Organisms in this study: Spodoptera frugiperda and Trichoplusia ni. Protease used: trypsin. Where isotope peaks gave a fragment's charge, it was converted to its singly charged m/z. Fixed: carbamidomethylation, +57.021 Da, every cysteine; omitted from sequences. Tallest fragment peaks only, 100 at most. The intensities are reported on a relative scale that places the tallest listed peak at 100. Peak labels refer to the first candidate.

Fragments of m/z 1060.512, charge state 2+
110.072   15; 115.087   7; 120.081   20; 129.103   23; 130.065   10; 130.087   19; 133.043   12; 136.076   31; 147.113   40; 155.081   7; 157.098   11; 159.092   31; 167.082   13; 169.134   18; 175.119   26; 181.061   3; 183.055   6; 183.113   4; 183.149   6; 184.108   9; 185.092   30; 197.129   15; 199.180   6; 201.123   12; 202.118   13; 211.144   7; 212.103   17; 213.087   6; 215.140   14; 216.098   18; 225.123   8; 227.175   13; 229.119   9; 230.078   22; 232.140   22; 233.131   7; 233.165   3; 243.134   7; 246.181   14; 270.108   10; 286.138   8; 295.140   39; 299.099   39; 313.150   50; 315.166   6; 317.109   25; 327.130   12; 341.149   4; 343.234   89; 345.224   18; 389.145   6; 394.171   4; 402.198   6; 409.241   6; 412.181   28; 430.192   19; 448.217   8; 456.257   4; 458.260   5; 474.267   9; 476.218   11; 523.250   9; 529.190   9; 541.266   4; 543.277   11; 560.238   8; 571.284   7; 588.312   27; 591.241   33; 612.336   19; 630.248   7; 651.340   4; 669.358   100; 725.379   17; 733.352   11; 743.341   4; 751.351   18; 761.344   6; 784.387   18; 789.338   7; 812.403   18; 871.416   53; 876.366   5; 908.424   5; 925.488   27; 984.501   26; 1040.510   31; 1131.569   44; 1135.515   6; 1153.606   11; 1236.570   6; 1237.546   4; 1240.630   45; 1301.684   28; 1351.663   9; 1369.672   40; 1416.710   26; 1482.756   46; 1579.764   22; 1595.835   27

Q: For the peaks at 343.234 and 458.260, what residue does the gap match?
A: That is a gap of 115.026, so it matches aspartate (D) (residue mass 115.027).

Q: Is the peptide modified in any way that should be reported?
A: Yes - deamidation on N13.

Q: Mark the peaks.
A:
147.113,y1 +K
246.181,y2 +V
343.234,y3 +P
458.260,y4 +D
612.336,y6 +PG
669.358,y7 +G
784.387,y8 +N(+0.98)
871.416,y9 +S
984.501,y10 +I
1131.569,y11 +F
1301.684,y13 +GL
651.340,y13²⁺
1416.710,y14 +D
1579.764,y15 +Y
229.119,b2 +LD
541.266,b5 +PSQ
129.103,y1-H2O
130.087,y1-NH3
523.250,b5-H2O
201.123,a2
212.103,int GPG
270.108,int N(+0.98)GP
286.138,int DGL
295.140,int PSQ-H2O
313.150,int PSQ
327.130,int N(+0.98)GPG
476.218,int PSQY
591.241,int PSQYD
120.081,immonium F
136.076,immonium Y

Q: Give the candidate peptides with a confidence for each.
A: LDPSQYDGLFISN(+0.98)GPGDPVK (99%)

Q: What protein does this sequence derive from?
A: Beta-galactosidase (SFRICE_014378, A0A2H1WN59, Spodoptera frugiperda), residues 921 to 940 (other genes whose proteins hold it: 2).

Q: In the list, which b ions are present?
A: b2 and b5.

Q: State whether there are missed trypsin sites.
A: There are none.

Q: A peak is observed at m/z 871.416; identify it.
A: Assignment for m/z 871.416: y9, i.e. the last 9 residues (SNGPGDPVK), charge 1+.